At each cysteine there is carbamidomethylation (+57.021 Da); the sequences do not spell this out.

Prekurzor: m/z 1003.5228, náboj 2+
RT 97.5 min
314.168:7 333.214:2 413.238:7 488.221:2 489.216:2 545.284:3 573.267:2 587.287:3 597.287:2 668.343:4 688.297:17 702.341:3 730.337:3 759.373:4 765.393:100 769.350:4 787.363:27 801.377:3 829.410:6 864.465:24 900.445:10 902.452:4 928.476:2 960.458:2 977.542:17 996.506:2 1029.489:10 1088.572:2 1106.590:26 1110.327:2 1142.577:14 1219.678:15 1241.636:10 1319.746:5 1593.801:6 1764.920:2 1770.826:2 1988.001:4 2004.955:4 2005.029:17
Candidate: AELVCDVIELVPGFMSVK
Assignment confidence: near certain, 99%
Modified residues: only the fixed ones; Chemical formula: C90H148N20O27S2; Monoisotopic mass: 2005.0264 Da; Share of listed intensity explained: 82%; Measured neutral mass: 2005.031 Da
Annotation:
- 314.168: b3
- 333.214: y3
- 413.238: b4
- 545.284: y10-NH3++
- 573.267: b5
- 668.343: y6
- 688.297: b6
- 759.373: a7
- 765.393: y7
- 769.350: b7-H2O
- 787.363: b7
- 864.465: y8
- 900.445: b8
- 977.542: y9
- 1029.489: b9
- 1088.572: y10-H2O
- 1106.590: y10
- 1142.577: b10
- 1219.678: y11
- 1241.636: b11
- 1593.801: y14

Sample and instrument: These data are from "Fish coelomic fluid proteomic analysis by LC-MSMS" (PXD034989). Enzymatic digestion was performed using trypsin. These spectra were measured on timsTOF Pro.